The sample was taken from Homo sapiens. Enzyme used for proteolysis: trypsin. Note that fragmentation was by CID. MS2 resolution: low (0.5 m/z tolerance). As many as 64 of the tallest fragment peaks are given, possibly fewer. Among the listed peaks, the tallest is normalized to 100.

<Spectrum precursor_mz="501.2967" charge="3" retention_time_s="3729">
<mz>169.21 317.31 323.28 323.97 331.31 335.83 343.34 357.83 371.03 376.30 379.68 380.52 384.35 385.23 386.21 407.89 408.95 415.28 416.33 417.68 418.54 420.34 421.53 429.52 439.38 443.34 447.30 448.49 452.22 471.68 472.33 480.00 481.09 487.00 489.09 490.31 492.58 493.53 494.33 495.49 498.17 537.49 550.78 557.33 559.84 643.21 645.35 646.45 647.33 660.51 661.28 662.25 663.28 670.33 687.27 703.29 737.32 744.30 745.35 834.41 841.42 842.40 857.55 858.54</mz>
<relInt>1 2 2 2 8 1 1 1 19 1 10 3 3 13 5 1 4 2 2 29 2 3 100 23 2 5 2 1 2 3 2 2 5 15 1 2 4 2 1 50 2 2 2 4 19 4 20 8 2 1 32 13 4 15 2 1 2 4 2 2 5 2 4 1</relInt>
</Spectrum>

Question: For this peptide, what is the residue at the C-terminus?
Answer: R, arginine.

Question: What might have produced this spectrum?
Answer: (tmt)-MAGATPVFIPLR
Reliability: 0.99

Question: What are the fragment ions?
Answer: y7(2+) = 421.53, parent-H2O(3+) = 495.49, b5 = 661.28, b7(2+) = 429.52, y5 = 645.35, b5 13C = 662.25, y3 = 385.23, b6(2+) = 379.68, y5 13C = 646.45, y7 = 841.42, y3 13C = 386.21, y6 = 744.30, b7 = 857.55, b5-H2O = 643.21, y8(2+) = 471.68, y6 13C = 745.35, y7 13C = 842.40, b7 13C = 858.54